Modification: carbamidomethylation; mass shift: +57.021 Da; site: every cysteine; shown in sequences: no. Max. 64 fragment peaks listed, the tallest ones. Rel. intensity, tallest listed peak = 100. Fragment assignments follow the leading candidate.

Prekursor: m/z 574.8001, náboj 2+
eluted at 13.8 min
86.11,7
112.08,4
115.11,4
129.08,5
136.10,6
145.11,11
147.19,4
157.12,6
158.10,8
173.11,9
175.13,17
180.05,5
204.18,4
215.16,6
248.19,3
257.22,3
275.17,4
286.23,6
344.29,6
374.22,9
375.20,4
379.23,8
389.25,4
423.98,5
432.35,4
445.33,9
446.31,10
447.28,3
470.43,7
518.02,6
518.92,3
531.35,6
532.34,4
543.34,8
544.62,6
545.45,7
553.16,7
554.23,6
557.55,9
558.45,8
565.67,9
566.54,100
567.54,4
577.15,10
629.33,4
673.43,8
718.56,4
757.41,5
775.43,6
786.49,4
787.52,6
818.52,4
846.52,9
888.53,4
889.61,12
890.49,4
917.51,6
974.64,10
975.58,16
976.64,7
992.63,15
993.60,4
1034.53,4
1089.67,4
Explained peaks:
m/z 175.13: y1
m/z 975.58: y11-NH3
m/z 992.63: y11
m/z 889.61: a10
m/z 974.64: b11
m/z 565.67: parent-H2O^2
m/z 374.22: y4
m/z 846.52: b9
m/z 158.10: y1-NH3
m/z 976.64: y11-NH3+i
m/z 215.16: y2-NH3
m/z 286.23: y3-NH3
m/z 157.12: y1-H2O
m/z 775.43: b8
m/z 757.41: b8-H2O
m/z 129.08: a1
m/z 432.35: b4
m/z 993.60: y11+i
m/z 718.56: b7
m/z 818.52: a9
m/z 257.22: a3
Assignment: RGAFNATGAAGR
Assignment confidence: 99%
Elemental formula: C47H77N19O15 | Monoisotopic mass: 1147.5847 Da | Mass error: +0.9 ppm | Bonds covered: 6 of 11 | Protein: Mitochondria-associated granulocyte macrophage CSF signaling molecule, putative (TGME49_249910, A0A125YFU2) | Position in protein: 35-46 | Precursor neutral mass: 1147.586 Da | Order not shown by the fragments: G2-F4, N5-T7, A10-G11

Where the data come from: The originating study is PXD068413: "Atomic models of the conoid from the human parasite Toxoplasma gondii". Sample species: Toxoplasma gondii. Proteolytic enzyme: trypsin. Spectra from Orbitrap Eclipse. Fragment m/z values are accurate only to about 0.5.